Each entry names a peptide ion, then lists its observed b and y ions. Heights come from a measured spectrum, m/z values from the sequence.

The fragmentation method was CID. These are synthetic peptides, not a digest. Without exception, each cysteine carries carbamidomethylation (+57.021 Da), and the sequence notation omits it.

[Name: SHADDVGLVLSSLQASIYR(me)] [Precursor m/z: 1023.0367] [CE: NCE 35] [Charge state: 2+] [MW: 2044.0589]
m/z (Th)	rel_int	assignment
296.135	1.00	b3
352.198	3.00	y2
411.162	4.00	b4
465.282	3.00	y3
526.189	12.00	b5
552.314	11.00	y4
623.351	13.00	y5
625.258	27.00	b6
625.859	6.00	y11^2
682.279	10.00	b7
751.410	21.00	y6
795.363	42.99	b8
847.441	1.00	b17^2
864.494	16.00	y7
894.432	74.02	b9
910.991	1.00	y17^2
951.526	34.01	y8
979.521	7.00	y18^2
1007.516	50.98	b10
1038.558	77.00	y9
1094.548	20.00	b11
1151.642	100.00	y10
1181.580	6.00	b12
1250.710	56.01	y11
1294.664	7.00	b13
1363.794	14.00	y12
1420.816	58.98	y13
1422.722	21.00	b14
1493.759	11.00	b15
1519.884	16.00	y14
1580.792	3.00	b16
1634.911	8.00	y15
1693.875	2.00	b17
1749.938	7.00	y16
1820.975	10.00	y17
1856.939	3.00	b18

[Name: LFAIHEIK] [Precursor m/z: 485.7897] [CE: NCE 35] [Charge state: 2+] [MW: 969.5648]
m/z (Th)	rel_int	assignment
147.113	2.00	y1
260.197	15.00	y2
261.160	26.00	b2
332.197	14.00	b3
356.195	14.00	b6^2
389.239	5.00	y3
429.248	23.00	y7^2
445.281	3.00	b4
526.298	20.00	y4
582.340	6.00	b5
639.382	20.00	y5
710.420	100.00	y6
711.382	54.00	b6
824.466	11.00	b7
857.488	7.00	y7

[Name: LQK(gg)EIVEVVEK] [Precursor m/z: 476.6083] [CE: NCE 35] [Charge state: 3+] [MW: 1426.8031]
m/z (Th)	rel_int	assignment
147.113	3.00	y1
242.150	13.00	b2
242.648	4.00	b3^2
276.155	12.00	y2
302.171	3.00	y5^2
307.169	7.00	b4^2
351.705	37.01	y6^2
363.711	35.01	b5^2
375.224	22.00	y3
408.247	13.00	y7^2
413.245	40.99	b6^2
484.288	2.00	b3
527.301	14.00	b8^2
576.835	4.00	b9^2
593.838	29.00	y9^2
603.335	100.00	y5
613.330	16.00	b4
641.356	7.00	b10^2
657.867	11.00	y10^2
702.403	49.00	y6
726.414	31.01	b5
815.487	5.00	y7
825.483	7.00	b6
954.525	3.00	b7

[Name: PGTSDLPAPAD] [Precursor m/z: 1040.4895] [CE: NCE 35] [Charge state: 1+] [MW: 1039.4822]
m/z (Th)	rel_int	assignment
302.135	14.00	y3
343.161	2.00	b4
373.172	6.00	y4
458.188	22.00	b5
470.225	79.00	y5
571.272	26.00	b6
583.309	50.98	y6
668.325	5.00	b7
739.362	100.00	b8
785.368	3.00	y8
836.415	1.00	b9
886.415	2.00	y9
907.452	60.99	b10
943.437	4.00	y10

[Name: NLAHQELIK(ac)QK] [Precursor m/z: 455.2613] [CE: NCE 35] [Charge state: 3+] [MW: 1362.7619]
m/z (Th)	rel_int	assignment
228.134	11.00	b2
279.684	2.00	y4^2
347.169	1.00	b6^2
403.711	3.00	b7^2
445.277	8.00	y3
533.306	1.00	y8^2
558.361	8.00	y4
568.825	100.00	y9^2
609.336	2.00	b10^2
625.367	4.00	y10^2
671.445	1.00	y5
693.331	1.00	b6
806.416	1.00	b7

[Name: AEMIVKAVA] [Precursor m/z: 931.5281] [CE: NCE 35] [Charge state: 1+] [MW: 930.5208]
m/z (Th)	rel_int	assignment
332.127	2.00	b3
388.255	3.00	y4
445.212	7.00	b4
487.324	2.00	y5
544.280	15.00	b5
672.375	5.00	b6
731.448	4.00	y7
743.412	43.99	b7
842.480	100.00	b8

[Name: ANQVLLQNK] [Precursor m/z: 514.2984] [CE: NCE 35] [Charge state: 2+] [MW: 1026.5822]
m/z (Th)	rel_int	assignment
186.087	8.00	b2
261.156	18.99	y2
314.146	25.00	b3
389.214	40.99	y3
413.214	58.98	b4
421.758	26.00	y7^2
478.780	8.00	y8^2
502.298	68.99	y4
526.298	31.01	b5
615.382	100.00	y5
639.382	36.01	b6
714.451	52.98	y6
767.441	16.00	b7
842.509	25.00	y7
881.484	7.00	b8

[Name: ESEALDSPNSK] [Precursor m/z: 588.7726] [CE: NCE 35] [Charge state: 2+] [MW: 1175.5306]
m/z (Th)	rel_int	assignment
217.082	2.00	b2
234.145	2.00	y2
346.124	3.00	b3
416.214	2.00	y8^2
417.162	3.00	b4
445.241	21.00	y4
480.735	3.00	y9^2
524.251	2.00	y10^2
530.246	12.00	b5
532.273	50.98	y5
645.273	10.00	b6
647.299	100.00	y6
732.305	5.00	b7
760.384	31.01	y7
831.421	14.00	y8
960.463	5.00	y9
1030.432	1.00	b10

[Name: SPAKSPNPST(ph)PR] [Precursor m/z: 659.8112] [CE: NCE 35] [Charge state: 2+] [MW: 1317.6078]
m/z (Th)	rel_int	assignment
256.129	21.00	b3
272.172	100.00	y2
341.680	2.00	b7^2
384.224	32.01	b4
433.722	3.00	b9^2
453.186	18.01	y3
468.203	6.00	y8^2
471.256	33.01	b5
524.229	3.00	b10^2
532.250	34.01	y9^2
540.218	2.00	y4
568.309	37.99	b6
572.755	4.00	b11^2
616.295	18.01	y11^2
637.271	45.00	y5
682.352	20.00	b7
751.313	8.00	y6
779.405	3.00	b8
848.366	43.99	y7
866.437	2.00	b9
935.398	38.99	y8
1047.451	25.00	b10
1063.493	3.00	y9
1134.530	3.00	y10
1144.503	2.00	b11
1231.583	1.00	y11

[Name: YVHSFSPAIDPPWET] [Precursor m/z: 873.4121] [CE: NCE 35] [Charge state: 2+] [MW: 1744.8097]
m/z (Th)	rel_int	assignment
532.240	5.00	y4
629.293	95.02	y5
634.298	3.00	b5
721.330	11.00	b6
744.320	27.00	y6
749.362	11.00	b13^2
813.883	28.00	b14^2
857.404	2.00	y7
889.420	3.00	b8
1002.504	39.99	b9
1025.494	8.00	y9
1112.526	3.00	y10
1117.531	100.00	b10
1214.584	3.00	b11
1497.716	2.00	b13

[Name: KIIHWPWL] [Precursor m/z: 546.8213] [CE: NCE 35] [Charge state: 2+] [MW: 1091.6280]
m/z (Th)	rel_int	assignment
242.186	2.00	b2
318.181	8.00	y2
355.270	11.00	b3
388.234	5.00	b6^2
415.234	56.98	y3
426.232	1.00	y6^2
481.274	100.00	b7^2
482.774	5.00	y7^2
492.329	40.99	b4
601.313	37.99	y4
678.409	48.00	b5
738.372	18.01	y5
775.461	8.00	b6
851.456	8.00	y6
961.541	6.00	b7
964.540	8.00	y7

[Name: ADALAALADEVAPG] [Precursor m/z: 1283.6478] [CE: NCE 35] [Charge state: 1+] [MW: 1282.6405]
m/z (Th)	rel_int	assignment
626.351	1.00	b7
697.388	4.00	b8
812.415	4.00	b9
941.457	9.00	b10
1040.526	45.00	b11
1111.563	100.00	b12
1208.616	2.00	b13

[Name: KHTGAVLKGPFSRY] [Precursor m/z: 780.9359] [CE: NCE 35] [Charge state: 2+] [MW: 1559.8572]
m/z (Th)	rel_int	assignment
266.161	3.17	b2
338.182	1.59	y2
367.209	3.17	b3
424.230	3.17	b4
425.214	1.59	y3
484.272	1.59	y8^2
495.267	1.59	b5
569.324	1.59	y10^2
594.336	6.35	b6
597.835	1.59	y11^2
648.359	7.93	y12^2
669.336	11.11	y5
690.399	26.98	b13^2
707.420	46.02	b7
716.888	100.00	y13^2
726.357	49.19	y6
835.515	17.46	b8
854.452	15.87	y7
892.536	1.59	b9
967.536	17.46	y8
1066.604	9.52	y9
1137.641	4.76	y10
1194.663	19.04	y11
1295.711	25.39	y12